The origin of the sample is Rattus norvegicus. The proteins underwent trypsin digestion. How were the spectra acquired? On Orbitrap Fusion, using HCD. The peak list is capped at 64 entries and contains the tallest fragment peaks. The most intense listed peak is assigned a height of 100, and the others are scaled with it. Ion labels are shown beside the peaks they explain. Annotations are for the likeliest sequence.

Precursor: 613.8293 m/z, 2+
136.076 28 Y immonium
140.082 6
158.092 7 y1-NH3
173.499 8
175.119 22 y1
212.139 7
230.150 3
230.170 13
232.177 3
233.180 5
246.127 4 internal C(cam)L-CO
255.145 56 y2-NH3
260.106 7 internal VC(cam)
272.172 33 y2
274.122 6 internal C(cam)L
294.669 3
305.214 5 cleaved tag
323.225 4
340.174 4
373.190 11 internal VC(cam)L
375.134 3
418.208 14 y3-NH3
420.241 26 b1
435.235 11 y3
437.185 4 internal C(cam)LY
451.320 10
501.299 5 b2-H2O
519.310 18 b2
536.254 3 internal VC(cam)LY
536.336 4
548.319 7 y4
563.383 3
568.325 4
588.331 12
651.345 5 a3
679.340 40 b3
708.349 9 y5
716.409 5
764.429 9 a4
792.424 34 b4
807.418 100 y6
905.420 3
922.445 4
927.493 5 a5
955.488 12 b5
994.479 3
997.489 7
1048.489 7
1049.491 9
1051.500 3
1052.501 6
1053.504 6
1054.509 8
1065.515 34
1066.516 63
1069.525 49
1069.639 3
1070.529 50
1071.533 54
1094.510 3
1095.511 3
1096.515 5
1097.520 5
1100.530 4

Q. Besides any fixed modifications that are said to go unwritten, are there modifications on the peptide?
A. Reportable modification: yes; a TMTpro tag on the N-terminus and carbamidomethylation on C3.

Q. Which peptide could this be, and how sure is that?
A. (tmtpro)-DVC(cam)LYPR
Posterior probability: 0.99
Could also be: n/a